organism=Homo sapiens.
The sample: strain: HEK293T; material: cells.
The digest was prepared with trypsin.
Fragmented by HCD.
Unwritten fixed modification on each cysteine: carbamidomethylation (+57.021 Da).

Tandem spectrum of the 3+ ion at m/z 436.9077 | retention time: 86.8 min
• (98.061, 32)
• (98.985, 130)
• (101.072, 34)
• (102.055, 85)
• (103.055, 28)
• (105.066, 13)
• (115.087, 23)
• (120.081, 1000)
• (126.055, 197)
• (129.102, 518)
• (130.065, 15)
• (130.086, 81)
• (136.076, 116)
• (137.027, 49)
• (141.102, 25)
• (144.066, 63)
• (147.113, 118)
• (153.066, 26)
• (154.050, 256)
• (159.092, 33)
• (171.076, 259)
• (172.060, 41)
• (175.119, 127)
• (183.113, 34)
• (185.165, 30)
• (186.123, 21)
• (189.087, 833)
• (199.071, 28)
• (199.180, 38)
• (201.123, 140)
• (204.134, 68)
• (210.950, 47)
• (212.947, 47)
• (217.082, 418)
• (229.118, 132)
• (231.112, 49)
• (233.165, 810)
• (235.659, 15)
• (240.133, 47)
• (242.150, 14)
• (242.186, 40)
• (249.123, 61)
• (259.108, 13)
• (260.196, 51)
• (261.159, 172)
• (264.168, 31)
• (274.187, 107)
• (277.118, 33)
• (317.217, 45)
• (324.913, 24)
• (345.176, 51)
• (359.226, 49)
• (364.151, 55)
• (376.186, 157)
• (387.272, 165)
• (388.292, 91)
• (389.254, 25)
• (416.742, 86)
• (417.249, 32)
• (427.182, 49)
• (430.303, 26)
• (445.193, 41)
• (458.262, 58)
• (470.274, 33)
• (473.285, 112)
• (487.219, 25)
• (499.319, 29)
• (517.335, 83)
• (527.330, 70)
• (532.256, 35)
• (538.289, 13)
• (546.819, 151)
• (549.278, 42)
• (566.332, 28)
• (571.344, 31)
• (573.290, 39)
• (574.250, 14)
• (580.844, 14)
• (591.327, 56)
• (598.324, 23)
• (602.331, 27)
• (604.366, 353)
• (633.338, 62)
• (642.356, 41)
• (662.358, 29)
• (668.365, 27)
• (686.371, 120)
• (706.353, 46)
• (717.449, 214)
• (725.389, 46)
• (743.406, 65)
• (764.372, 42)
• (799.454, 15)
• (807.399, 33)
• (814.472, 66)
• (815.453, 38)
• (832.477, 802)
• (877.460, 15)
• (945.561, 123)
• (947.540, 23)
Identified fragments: {"y1": 147.11, "y2": 260.20, "y3": 388.29, "y4": 517.34, "y5": 604.37, "y6": 717.45, "y6(2+)": 359.23, "y7": 832.48, "y7(2+)": 416.74, "y8": 945.56, "y8(2+)": 473.29, "y9(2+)": 546.82, "b2": 217.08, "b3": 364.15, "y1-H2O": 129.10, "y1-NH3": 130.09, "y4-H2O": 499.32, "y7-H2O": 814.47, "y7-NH3": 815.45, "y10-H2O(2+)": 602.33, "b2-H2O": 199.07, "b5-H2O": 574.25, "b10-NH3(2+)": 573.29, "a2": 189.09, "internal-LS-H2O": 183.11, "internal-LS": 201.12, "internal-ID": 229.12, "internal-FI-CO": 233.17, "internal-EF-CO": 249.12, "internal-EF-H2O": 259.11, "internal-FI": 261.16, "internal-EF": 277.12, "internal-SEK": 345.18, "internal-FID": 376.19, "internal-DLSE": 445.19, "internal-LSEK": 458.26, "Imm-E": 102.06, "Imm-F": 120.08}
Best candidate: SEFIDLSEKIK
ID confidence: very high
Modified residues: none | Calculated monoisotopic mass: 1307.6973 Da | Source protein: DNA-directed RNA polymerase I subunit RPA2 (POLR1B, Q9H9Y6) | Position in protein: 776-786 | Neutral mass: 1307.701 Da
Looks chimeric with: IKFLTDGM[Oxidation]LVR/3 at m/z 436.92, with y1 175.12, b2 242.19, y2 274.19, y3 387.27, b3 389.25, y5 591.33, y6 706.35, y7 807.40